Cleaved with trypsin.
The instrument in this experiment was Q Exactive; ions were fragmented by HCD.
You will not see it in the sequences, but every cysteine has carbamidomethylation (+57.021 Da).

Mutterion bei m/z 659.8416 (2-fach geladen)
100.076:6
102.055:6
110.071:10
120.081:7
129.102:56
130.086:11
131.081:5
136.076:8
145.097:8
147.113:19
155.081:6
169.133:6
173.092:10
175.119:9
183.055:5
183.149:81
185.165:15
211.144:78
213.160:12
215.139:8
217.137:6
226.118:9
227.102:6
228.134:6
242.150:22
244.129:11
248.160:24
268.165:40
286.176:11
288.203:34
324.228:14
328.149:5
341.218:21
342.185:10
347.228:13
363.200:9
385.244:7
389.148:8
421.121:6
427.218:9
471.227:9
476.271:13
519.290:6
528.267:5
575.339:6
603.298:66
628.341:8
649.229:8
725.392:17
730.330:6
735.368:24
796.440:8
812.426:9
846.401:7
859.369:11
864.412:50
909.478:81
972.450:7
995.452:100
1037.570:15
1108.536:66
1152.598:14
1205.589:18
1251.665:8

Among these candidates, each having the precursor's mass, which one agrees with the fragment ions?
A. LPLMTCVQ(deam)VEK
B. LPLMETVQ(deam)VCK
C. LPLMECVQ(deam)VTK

LPLMECVQ(deam)VTK (C). The matched b and y ions number 8 for A, 9 for B and 14 for C.

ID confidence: secure, 99%
Labelled peaks: 147.113 [y_1], 248.160 [y_2], 347.228 [y_3], 476.271 [y_4], 575.339 [y_5], 735.368 [y_6], 864.412 [y_7], 995.452 [y_8], 1108.536 [y_9], 1205.589 [y_10], 603.298 [y_10 2+], 211.144 [b_2], 324.228 [b_3], 972.450 [b_8], 129.102 [y_1-H2O], 130.086 [y_1-NH3], 846.401 [y_7-H2O], 183.149 [a_2], 342.185 [int(PLM)], 389.148 [int(ECV)], 421.121 [int(MEC)], 471.227 [int(PLME)], 730.330 [int(PLMECV)], 102.055 [immonium E]